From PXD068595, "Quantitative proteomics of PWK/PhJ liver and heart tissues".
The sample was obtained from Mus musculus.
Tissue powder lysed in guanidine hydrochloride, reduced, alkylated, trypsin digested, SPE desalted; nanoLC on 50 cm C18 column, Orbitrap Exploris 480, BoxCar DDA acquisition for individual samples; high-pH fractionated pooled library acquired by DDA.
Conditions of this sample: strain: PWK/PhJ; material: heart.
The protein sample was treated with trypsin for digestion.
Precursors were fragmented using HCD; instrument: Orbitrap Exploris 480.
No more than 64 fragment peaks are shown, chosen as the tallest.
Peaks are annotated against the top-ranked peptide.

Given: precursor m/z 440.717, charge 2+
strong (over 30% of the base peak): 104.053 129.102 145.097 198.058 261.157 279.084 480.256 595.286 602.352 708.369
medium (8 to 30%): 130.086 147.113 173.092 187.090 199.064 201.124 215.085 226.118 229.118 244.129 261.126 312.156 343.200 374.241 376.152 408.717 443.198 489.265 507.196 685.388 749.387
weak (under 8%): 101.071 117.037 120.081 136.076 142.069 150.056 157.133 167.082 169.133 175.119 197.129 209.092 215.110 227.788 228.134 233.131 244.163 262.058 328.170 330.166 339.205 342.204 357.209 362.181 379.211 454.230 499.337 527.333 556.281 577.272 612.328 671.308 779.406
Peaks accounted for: 104.053 [M immonium]; 129.102 [y1-H2O]; 130.086 [y1-NH3]; 147.113 [y1]; 215.085 [b2-CH4SO]; 244.129 [y2-NH3]; 261.157 [y2]; 279.084 [b2]; 328.170 [b3-CH4SO]; 342.204 [int(LDL)]; 374.241 [y3]; 376.152 [int(M[Oxidation]LD)]; 408.717 [parent-CH4SO++]; 443.198 [b4-CH4SO]; 489.265 [y4]; 507.196 [b4]; 556.281 [b5-CH4SO]; 602.352 [y5]; 685.388 [y6-CH4SO]; 749.387 [y6]
Top hit: MM[Oxidation]LDLNK
Probability correct: 95%
Modifications: oxidation on M2
Molecular formula: C36H65N9O12S2
Theoretical neutral mass: 879.4194 Da
Bonds covered: 6 of 6
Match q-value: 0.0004
Source protein: Trifunctional enzyme subunit beta, mitochondrial (Hadhb, Q99JY0)